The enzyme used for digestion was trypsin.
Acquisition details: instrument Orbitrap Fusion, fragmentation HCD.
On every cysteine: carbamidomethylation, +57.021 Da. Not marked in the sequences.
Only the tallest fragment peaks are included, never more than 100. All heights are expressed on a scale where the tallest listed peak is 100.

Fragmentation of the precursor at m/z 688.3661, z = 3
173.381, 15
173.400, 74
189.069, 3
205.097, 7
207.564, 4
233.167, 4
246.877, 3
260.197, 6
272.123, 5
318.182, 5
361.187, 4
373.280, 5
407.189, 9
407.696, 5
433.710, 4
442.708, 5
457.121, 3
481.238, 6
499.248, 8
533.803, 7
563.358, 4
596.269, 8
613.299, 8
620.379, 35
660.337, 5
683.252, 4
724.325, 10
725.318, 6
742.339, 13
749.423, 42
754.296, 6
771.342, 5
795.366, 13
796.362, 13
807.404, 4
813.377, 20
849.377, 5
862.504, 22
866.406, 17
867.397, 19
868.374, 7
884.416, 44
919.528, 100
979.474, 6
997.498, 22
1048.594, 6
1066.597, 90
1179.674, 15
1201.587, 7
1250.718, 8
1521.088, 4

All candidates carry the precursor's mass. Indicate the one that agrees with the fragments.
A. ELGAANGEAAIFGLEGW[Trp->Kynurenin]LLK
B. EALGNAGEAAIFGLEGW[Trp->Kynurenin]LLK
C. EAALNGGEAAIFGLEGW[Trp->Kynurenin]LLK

C

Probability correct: 90%
Ions assigned:
mz,ion
260.20,y2 +LK
373.28,y3 +L
563.36,y4 +W[Trp->Kynurenin]
620.38,y5 +G
749.42,y6 +E
862.50,y7 +L
919.53,y8 +G
1066.60,y9 +F
533.80,y9 2+
1179.67,y10 +I
1250.72,y11 +A
272.12,b3 +EAA
499.25,b5 +LN
613.30,b7 +GG
742.34,b8 +E
813.38,b9 +A
884.42,b10 +A
997.50,b11 +I
1201.59,b13 +FG
1048.59,y9-H2O
481.24,b5-H2O
596.27,b7-NH3
724.33,b8-H2O
725.32,b8-NH3
795.37,b9-H2O
866.41,b10-H2O
867.40,b10-NH3
205.10,internal FG
318.18,internal IFG
361.19,internal GW[Trp->Kynurenin]L